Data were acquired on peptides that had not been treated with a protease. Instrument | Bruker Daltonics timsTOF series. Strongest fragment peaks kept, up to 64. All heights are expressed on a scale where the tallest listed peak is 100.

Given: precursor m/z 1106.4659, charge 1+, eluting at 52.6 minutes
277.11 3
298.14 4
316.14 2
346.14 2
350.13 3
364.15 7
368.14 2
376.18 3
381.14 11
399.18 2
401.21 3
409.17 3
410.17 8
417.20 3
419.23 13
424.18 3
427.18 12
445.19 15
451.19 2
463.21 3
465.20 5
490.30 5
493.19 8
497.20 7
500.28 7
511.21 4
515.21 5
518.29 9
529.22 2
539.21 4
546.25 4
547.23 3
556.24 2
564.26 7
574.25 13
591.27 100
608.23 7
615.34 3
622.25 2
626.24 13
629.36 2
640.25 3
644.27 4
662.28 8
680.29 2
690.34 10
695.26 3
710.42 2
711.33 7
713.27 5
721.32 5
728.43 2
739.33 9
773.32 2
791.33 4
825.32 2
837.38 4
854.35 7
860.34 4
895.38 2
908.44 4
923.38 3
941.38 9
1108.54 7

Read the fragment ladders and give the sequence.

The 1+ precursor ion, m/z 1106.4659, has neutral mass 1105.459 Da.

The y series goes from the C-terminus, and its starting value is water plus a proton (19.018):
y ion 368.14: +349.12 = a gap of unknown composition
y ion 515.21: +147.07 = F
y ion 662.28: +147.07 = F
y ion 791.33: +129.05 = E
Interval from the last y ion to the full peptide (MH+): 315.14 = possibly E + W

The b ions, taken from the N-terminus, build up from a proton (1.007):
b ion 316.14: +315.13 = possibly E + W
b ion 445.19: +129.05 = E
b ion 739.33: +294.14 = a mass that would fit F + F
b ion 854.35: +115.02 = D
b ion 941.38: +87.03 = S
Between the last b ion and the whole peptide (MH+ - H2O): 147.08 = F

The steps fix [315.13 Da]EFFDSF, where a mass stands for residues that they leave open.

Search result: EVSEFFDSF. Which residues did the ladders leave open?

The gap of 315.13 is EVS, calculated 315.143.
Its calculated mass is 1105.460 Da, and the precursor gives 1105.459.

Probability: 99%
Ion assignments: 368.14 (y3 +DSF) | 515.21 (y4 +F) | 662.28 (y5 +F) | 791.33 (y6 +E) | 316.14 (b3 +EVS) | 445.19 (b4 +E) | 739.33 (b6 +FF) | 854.35 (b7 +D) | 941.38 (b8 +S) | 350.13 (y3-H2O) | 497.20 (y4-H2O) | 644.27 (y5-H2O) | 773.32 (y6-H2O) | 860.34 (y7-H2O) | 427.18 (b4-H2O) | 574.25 (b5-H2O) | 721.32 (b6-H2O) | 923.38 (b8-H2O) | 417.20 (a4) | 711.33 (a6) | 346.14 (internal-SEF-H2O) | 364.15 (internal-SEF) | 410.17 (internal-FFD) | 424.18 (internal-EFF) | 463.21 (internal-VSEF) | 511.21 (internal-SEFF) | 539.21 (internal-EFFD)